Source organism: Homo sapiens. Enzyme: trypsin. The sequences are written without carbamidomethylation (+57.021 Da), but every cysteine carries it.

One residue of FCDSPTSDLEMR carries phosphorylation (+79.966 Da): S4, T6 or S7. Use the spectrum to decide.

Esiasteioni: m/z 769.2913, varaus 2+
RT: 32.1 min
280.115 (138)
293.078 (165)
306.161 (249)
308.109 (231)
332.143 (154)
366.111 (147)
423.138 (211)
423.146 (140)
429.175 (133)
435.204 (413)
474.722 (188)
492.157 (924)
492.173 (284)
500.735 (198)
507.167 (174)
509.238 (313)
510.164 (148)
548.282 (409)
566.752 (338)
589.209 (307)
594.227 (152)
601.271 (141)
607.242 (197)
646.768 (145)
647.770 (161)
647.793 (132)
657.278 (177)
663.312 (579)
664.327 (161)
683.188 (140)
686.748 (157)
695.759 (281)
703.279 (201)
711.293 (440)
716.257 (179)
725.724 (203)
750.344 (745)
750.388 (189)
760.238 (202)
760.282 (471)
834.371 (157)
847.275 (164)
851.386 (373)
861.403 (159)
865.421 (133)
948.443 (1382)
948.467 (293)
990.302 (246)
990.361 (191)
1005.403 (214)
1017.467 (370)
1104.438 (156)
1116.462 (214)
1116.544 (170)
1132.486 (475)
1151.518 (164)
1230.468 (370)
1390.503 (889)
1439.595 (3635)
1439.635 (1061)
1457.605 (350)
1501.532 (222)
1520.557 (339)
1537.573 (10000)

Modification at S4 explains y8²⁺ at 474.722, y7 at 851.386 and y8 at 948.443; modification at T6 does not. S4, not S7, is consistent with y6 at 750.344, y7 at 851.386 and y8 at 948.443. It is on S4, making the peptide FCDS(+79.97)PTSDLEMR.

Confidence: 99%
Fragment annotation:
1537.573 → p
948.443 → y8
492.157 → b4-H3PO4
1390.503 → y11
750.344 → y6
663.312 → y5
1132.486 → y10-H3PO4
760.282 → p-H2O²⁺
435.204 → y3
548.282 → y4
851.386 → y7
1017.467 → y9-H3PO4
1230.468 → y10
566.752 → y10-H3PO4²⁺
509.238 → y9-H3PO4²⁺
589.209 → b5-H3PO4
695.759 → y11²⁺
306.161 → y2
990.302 → b8
308.109 → b2
1005.403 → b9-H3PO4
423.138 → b3
474.722 → y8²⁺
686.748 → y11-H2O²⁺
834.371 → y7-NH3
646.768 → y11-H3PO4²⁺
280.115 → a2